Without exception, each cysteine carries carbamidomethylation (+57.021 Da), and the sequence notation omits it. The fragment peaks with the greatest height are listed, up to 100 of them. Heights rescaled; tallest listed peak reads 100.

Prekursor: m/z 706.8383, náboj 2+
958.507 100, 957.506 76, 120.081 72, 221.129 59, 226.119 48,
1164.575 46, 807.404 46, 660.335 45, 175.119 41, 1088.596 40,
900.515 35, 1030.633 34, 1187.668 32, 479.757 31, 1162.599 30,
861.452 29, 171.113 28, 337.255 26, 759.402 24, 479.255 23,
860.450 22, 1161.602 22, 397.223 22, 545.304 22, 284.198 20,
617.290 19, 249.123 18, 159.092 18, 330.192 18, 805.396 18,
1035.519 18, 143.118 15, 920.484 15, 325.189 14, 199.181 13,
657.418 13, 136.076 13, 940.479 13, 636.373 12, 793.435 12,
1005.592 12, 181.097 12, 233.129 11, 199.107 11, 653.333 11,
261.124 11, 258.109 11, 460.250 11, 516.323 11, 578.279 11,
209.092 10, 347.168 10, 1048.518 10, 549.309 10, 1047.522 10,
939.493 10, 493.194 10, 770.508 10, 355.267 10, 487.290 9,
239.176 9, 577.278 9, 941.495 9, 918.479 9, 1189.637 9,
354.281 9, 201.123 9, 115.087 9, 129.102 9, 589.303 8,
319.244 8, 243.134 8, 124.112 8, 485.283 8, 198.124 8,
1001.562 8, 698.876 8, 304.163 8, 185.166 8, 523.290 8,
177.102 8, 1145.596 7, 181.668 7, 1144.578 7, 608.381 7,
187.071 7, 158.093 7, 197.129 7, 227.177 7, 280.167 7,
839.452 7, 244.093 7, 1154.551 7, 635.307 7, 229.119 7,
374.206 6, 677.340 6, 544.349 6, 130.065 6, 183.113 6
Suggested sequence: TFEDLFAELGDR
How sure: 99%
Could also be: none found
Modified residues: none
Formula: C63H93N15O22
Explained intensity: 24%
Cleavages seen: 9 of 11
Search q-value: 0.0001
From protein: Phosphoribosyl-ATP pyrophosphatase (hisE, P9WMM9)
Residues: 9-20
Organism: Mycobacterium tuberculosis
Stretches of unproven order: T1-F2, G10-D11
Ions assigned: 120.081 (imm. F), 158.093 (y1-NH3), 175.119 (y1), 221.129 (a2), 249.123 (b2), 347.168 (y3), 460.250 (y4), 493.194 (b4), 589.303 (y5), 660.335 (y6), 807.404 (y7), 920.484 (y8), 1035.519 (y9), 1048.518 (b9-H2O), 1164.575 (y10)
Likely also present: VALIDGTWVGFPTVDQIER (3+), giving 171.113 (b2), 284.198 (b3), 304.163 (y2), 545.304 (y4), 759.402 (y6), 860.450 (y7), 957.506 (y8)

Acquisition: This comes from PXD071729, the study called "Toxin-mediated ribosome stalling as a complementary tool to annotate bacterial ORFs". Sampled organism(s): Mycobacterium tuberculosis H37Rv. For digestion, trypsin was used. Acquisition instrument: Orbitrap Eclipse.